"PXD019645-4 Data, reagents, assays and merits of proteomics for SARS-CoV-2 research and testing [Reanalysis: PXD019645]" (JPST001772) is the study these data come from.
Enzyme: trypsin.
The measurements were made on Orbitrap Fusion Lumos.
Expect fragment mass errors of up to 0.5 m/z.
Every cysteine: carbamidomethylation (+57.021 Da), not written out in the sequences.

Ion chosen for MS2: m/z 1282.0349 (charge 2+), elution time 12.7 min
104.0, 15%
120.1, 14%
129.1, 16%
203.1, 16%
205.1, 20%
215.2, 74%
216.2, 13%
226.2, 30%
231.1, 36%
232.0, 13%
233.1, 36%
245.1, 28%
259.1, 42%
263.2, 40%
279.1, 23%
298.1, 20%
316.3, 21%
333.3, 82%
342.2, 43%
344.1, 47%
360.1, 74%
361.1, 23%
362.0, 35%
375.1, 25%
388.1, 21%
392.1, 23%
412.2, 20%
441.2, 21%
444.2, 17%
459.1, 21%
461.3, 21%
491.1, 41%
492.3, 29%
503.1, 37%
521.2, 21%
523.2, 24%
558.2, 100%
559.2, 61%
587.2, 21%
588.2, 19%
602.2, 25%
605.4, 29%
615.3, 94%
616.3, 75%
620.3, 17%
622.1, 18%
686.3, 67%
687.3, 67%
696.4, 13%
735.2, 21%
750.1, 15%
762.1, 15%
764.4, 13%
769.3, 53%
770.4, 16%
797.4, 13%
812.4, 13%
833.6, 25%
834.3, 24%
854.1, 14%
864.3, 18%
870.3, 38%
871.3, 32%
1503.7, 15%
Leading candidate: MTEEFDEDSGDYPLTM(ox)AGPQWK
Certainty: 90%
Chemical formula: C111H159N25O41S2; Calculated monoisotopic mass: 2562.0567 Da; Precursor error: -0.6 ppm; Intensity explained: 36%; Backbone bonds with an ion: 8 of 21; Measured neutral mass: 2562.055 Da
Annotated peaks: imm(F) (120.1); y1-H2O (129.1); a2 (205.1); b2-H2O (215.2); b2 (233.1); y2 (333.3); b3-H2O (344.1); b3 (362.0); y3-NH3 (444.2); y3 (461.3); b4 (491.1); y4 (558.2); y5 (615.3); b5-H2O (620.3); y6 (686.3); b6-H2O (735.2); b7-H2O (864.3)